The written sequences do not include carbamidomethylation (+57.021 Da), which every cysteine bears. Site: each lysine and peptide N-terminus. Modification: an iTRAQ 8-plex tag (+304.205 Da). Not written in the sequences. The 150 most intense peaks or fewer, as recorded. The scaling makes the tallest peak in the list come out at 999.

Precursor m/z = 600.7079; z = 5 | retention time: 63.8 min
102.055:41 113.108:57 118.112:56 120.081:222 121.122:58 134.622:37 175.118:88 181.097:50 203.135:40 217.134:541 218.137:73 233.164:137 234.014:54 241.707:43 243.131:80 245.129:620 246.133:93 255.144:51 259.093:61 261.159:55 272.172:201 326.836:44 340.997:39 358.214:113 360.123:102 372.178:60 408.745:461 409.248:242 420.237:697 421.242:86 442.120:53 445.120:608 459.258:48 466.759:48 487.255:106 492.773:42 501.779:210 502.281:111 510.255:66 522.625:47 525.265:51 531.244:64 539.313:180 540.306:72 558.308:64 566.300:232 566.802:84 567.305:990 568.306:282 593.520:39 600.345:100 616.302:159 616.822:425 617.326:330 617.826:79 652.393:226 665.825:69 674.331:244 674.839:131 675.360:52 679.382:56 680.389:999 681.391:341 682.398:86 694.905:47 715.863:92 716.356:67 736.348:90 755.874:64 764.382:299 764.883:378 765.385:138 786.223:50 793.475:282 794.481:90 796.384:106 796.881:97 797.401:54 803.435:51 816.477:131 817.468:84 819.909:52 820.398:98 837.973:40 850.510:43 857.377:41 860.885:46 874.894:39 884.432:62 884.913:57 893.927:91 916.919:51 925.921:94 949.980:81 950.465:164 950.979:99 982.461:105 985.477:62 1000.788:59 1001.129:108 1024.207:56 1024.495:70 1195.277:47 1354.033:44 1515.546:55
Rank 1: DFLLPFLEEPM(ox)DTEADLQFRPR (99%)
Elemental formula: C129[13C]7H207N32[15N]O41S
Precursor error: -0.7 ppm
Intensity explained: 75%
Cleavages seen: 13 of 21
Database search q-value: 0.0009
Protein: 26S proteasome non-ATPase regulatory subunit 3 (Psmd3, A6HIT6)
Order not fixed by the main ion series: P5-E8, P10-M11, A15-D16, L17-R20
Fragment matches: 102.06 is immonium E, 113.11 is reporter ion, 118.11 is reporter ion, 121.12 is reporter ion, 175.12 is y1, 217.13 is int. PF-CO, 218.14 is int. PF-CO iso1, 233.16 is int. FL-CO, 243.13 is int. LE, 245.13 is int. PF, 246.13 is int. PF iso1, 255.14 is y2-NH3, 259.09 is int. EE, 261.16 is int. FL, 272.17 is y2, 358.21 is int. LPF, 360.12 is int. PM(ox)D, 372.18 is int. LEE, 408.75 is y6^2, 409.25 is y6^2 iso1, 420.24 is b1, 421.24 is b1 iso1, 487.26 is int. PFLE, 492.77 is y8-H2O^2, 501.78 is y8^2, 502.28 is y8^2 iso1, 531.24 is y13^3, 539.31 is a2, 558.31 is y4-NH3, 566.30 is y9^2, 566.80 is y9^2 iso1, 567.31 is b2, 568.31 is b2 iso1, 616.30 is int. PFLEE, 616.82 is y10^2, 617.33 is y10^2 iso1, 617.83 is y10^2 iso2, 652.39 is a3, 665.83 is y11-NH3^2, 674.33 is y11^2, 674.84 is y11^2 iso1, 680.39 is b3, 681.39 is b3 iso1, 682.40 is b3 iso2, 736.35 is y18^3, 764.38 is y13-CH4SO^2, 764.88 is y13-CH4SO^2 iso1, 765.39 is y13-CH4SO^2 iso2, 793.48 is b4, 794.48 is b4 iso1, 796.38 is y13^2, 796.88 is y13^2 iso1, 816.48 is y6, 817.47 is y6 iso1, 860.89 is y14^2, 916.92 is y15-NH3^2

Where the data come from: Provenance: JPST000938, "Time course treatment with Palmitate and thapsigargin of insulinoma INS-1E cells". Taxon: Rattus rattus. Recorded for this sample: material: INS-1E insulinoma cells; strain: INS-1E. The proteins underwent trypsin digestion. Fragmentation by HCD; spectra measured on LTQ Orbitrap Velos.